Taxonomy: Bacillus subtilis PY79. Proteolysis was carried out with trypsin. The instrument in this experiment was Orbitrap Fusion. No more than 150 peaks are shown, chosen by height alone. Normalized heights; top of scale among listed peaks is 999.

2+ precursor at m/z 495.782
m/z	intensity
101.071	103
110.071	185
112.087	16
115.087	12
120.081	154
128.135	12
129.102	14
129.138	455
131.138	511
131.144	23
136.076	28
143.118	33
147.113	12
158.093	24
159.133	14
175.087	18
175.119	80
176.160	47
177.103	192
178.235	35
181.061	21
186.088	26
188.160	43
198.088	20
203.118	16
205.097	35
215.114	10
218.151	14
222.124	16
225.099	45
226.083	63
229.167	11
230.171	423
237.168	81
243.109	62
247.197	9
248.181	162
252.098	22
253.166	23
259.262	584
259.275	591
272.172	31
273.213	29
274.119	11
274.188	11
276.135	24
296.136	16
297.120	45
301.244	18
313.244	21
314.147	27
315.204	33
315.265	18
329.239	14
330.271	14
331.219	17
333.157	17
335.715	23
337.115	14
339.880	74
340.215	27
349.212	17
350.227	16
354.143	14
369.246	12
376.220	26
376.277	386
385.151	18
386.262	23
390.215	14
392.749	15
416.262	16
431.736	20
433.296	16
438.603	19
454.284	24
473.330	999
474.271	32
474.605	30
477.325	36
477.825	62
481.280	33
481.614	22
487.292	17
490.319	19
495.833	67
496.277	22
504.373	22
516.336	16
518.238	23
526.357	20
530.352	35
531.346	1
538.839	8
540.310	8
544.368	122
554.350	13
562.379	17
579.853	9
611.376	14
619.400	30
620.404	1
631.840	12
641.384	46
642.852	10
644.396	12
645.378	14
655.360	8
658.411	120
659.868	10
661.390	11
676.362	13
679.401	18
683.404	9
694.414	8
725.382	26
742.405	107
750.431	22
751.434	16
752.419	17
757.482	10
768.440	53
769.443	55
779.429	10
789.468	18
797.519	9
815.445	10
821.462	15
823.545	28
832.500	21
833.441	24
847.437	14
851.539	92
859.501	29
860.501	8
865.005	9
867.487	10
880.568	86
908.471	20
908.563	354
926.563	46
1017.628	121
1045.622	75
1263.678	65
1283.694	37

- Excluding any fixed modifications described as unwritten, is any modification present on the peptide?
  Yes; a TMT 6/10/11-plex tag on K7.

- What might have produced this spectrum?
  GFQNAPK[+229.1629] (95%)

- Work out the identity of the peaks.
  101.071	imm Q
120.081	imm F
128.135	reporter ion
129.138	reporter ion
131.138	reporter ion
131.144	reporter ion
177.103	a2
205.097	b2
230.171	cleaved tag
314.147	QNA internal
333.157	b3
376.277	y1
473.330	y2
518.238	b5
526.357	y3-H2O
544.368	y3
641.384	y4-NH3
658.411	y4
769.443	y5-NH3

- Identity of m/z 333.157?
  Assignment for m/z 333.157: b3, i.e. the first 3 residues (GFQ), charge 1+.

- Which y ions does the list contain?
  y1, y2, y3 and y4.

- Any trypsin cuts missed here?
  It has none.